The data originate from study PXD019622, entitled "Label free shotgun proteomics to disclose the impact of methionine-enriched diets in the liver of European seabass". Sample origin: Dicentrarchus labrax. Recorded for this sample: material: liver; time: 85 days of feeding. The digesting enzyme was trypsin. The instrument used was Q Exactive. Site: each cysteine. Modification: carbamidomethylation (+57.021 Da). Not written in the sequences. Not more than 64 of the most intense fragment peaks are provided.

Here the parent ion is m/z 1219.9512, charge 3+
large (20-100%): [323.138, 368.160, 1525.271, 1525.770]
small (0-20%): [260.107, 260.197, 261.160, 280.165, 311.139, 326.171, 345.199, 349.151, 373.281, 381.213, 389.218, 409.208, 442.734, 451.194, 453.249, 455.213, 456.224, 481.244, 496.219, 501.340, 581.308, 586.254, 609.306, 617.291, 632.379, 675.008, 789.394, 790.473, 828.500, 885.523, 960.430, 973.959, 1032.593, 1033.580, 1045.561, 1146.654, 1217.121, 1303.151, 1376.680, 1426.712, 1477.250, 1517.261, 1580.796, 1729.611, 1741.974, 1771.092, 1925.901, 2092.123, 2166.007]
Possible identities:
* GYFIQPTVFGDVEDNMTIAREEIFGPVMQILK | 0.90
Monoisotopic mass: 3656.8259 Da
Matched intensity: 64%
Cleavages seen: 14 of 31
Protein: aldehyde dehydrogenase (NAD(+)) (LOC127367446, A0A8C4I7D7)
Protein positions: 432-463
Measured neutral mass: 3656.832 Da
Order not fixed by the main ion series: G1-F3, P6-V8, G10-D11, V12-D14, N15-I23, P26-V27, L31-K32
Labelled peaks: {"internal-MQ": 260.107, "y(2)": 260.197, "internal-FI": 261.160, "internal-YF": 311.139, "b(3)": 368.160, "y(3)": 373.281, "internal-FIQ": 389.218, "a(4)": 453.249, "internal-PVMQ": 456.224, "b(4)": 481.244, "y(4)": 501.340, "a(5)": 581.308, "b(5)": 609.306, "internal-PTVFGD": 617.291, "y(5)": 632.379, "b(7)-H2O": 789.394, "y(7)": 828.500, "y(8)": 885.523, "y(9)": 1032.593, "y(18)++": 1045.561, "y(21)++": 1217.121, "y(23)++": 1303.151, "y(24)++": 1376.680, "y(27)++": 1525.271, "y(27)++ 13C": 1525.770, "y(28)-NH3++": 1580.796}